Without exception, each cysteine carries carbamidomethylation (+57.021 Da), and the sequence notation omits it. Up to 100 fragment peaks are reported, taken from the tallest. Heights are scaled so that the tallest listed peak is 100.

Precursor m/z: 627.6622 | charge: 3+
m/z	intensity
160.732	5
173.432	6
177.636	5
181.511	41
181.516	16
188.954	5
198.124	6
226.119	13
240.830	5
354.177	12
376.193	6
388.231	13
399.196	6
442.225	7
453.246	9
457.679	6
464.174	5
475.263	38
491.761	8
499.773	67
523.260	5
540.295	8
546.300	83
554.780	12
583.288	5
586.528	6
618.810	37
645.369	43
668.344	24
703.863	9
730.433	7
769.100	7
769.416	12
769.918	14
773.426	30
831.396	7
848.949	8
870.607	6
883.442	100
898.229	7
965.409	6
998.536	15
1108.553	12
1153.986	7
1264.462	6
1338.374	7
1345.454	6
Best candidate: GGASAFAHLAPQQVASGGVR
Posterior probability: 0.90
Chemical formula: C81H129N27O25
Monoisotopic mass: 1879.9653 Da
Bonds covered: 7 of 19
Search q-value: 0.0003
Protein's organism: Chlamydomonas reinhardtii
Measured neutral mass: 1879.965 Da
Order not fixed by the main ion series: G1-A5, F6-A10, P11-Q12, G17-R20
Matched peaks: 198.124 (PQ-CO internal) | 226.119 (PQ internal) | 354.177 (PQQ internal) | 388.231 (y4) | 442.225 (b10++) | 453.246 (PQQV internal) | 475.263 (y5) | 499.773 (y10++) | 546.300 (y6) | 554.780 (b12++) | 618.810 (b13++) | 645.369 (y7) | 668.344 (b14++) | 703.863 (b15++) | 769.416 (y15++) | 769.918 (y15++ iso1) | 773.426 (y8) | 883.442 (b10) | 998.536 (y10) | 1108.553 (b12)

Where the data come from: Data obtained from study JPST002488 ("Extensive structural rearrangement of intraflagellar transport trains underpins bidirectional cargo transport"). Sample origin: Chlamydomonas reinhardtii. Sample conditions: strain: CC-4422 (dhc1b-3, mt+); genotype: dhc1b-3 temperature-sensitive dynein-2 heavy chain mutant; material: cilia; treatment: 34 °C for 10 hours, in situ DSSO cross-linking; medium: Tris-acetate-phosphate (TAP); extract: DSSO cross-linked peptides, size exclusion chromatography fraction; fraction: SEC B12. Proteins were proteolysed with trypsin. Mass spectrometer used: Orbitrap Eclipse.